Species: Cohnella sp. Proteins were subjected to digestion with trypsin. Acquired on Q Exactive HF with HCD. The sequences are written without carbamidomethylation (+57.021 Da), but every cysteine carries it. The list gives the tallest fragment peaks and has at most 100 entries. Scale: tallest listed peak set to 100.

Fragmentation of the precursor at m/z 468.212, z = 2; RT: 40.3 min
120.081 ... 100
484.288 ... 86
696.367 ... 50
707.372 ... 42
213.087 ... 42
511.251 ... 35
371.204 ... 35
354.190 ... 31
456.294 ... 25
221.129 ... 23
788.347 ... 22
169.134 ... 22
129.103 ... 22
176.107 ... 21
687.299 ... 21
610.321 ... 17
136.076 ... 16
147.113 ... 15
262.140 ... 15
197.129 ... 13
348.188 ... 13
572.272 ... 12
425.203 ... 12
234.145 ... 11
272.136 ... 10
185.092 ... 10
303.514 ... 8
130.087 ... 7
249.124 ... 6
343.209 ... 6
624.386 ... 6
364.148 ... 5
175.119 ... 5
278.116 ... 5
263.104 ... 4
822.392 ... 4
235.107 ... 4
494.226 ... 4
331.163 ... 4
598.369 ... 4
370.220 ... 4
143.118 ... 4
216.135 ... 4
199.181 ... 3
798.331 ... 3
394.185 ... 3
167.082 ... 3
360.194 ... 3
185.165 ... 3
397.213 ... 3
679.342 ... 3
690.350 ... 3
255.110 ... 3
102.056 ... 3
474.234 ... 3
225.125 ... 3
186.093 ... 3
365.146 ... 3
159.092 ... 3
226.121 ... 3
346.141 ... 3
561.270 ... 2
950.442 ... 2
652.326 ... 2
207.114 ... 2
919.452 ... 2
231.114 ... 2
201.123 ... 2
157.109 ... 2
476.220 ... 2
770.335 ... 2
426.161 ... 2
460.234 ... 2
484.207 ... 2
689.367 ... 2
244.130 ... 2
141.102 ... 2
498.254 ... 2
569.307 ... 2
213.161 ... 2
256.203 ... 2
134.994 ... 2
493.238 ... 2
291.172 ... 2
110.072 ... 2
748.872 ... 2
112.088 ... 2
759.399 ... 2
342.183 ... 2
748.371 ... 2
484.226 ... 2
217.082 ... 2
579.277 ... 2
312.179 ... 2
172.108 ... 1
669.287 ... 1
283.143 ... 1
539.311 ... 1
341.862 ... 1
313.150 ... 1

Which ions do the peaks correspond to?
y1 at 147.113; y2 at 262.140; y3 at 425.203; y4 at 572.272; y5 at 687.299; y6 at 788.347; b2 at 249.124; b3 at 364.148; y1-H2O at 129.103; y1-NH3 at 130.087; y2-H2O at 244.130; y5-H2O at 669.287; y6-H2O at 770.335; b2-H2O at 231.114; b3-H2O at 346.141; a2 at 221.129; immonium F at 120.081; immonium Y at 136.076

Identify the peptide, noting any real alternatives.
FTDFYDK 99%

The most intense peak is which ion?
m/z: 120.081 | Ion: immonium F | Description: the immonium ion of phenylalanine

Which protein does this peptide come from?
Aldolase catalytic domain-containing protein (KB449_06480, A0ABT6TCN5, Cohnella hashimotonis), residues 306 to 312.